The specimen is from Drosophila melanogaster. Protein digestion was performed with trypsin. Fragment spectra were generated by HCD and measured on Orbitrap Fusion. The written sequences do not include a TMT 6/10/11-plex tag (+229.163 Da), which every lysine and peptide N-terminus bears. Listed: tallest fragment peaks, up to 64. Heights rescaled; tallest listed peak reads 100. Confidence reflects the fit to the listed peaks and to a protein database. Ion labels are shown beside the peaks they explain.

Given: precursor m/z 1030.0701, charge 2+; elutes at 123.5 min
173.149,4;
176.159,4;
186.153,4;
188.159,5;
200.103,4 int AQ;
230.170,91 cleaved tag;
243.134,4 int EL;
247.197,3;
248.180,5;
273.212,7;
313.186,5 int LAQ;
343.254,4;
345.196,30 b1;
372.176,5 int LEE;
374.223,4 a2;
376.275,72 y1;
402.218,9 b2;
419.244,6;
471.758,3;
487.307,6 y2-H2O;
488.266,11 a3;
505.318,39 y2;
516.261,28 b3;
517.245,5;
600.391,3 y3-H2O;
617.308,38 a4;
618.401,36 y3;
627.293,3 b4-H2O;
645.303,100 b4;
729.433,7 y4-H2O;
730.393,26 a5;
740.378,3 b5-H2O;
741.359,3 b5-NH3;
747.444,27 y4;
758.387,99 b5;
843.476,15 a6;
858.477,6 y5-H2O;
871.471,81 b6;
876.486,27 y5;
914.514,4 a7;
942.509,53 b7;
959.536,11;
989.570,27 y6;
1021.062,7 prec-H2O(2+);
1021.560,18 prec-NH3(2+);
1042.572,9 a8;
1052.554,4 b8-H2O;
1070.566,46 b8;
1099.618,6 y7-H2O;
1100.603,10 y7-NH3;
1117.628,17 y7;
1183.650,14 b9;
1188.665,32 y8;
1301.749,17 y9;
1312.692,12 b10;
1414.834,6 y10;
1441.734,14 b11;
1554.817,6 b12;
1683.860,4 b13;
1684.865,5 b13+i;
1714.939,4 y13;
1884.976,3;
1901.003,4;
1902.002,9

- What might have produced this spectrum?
  DGNELLAQLEELEK
P(correct): 99%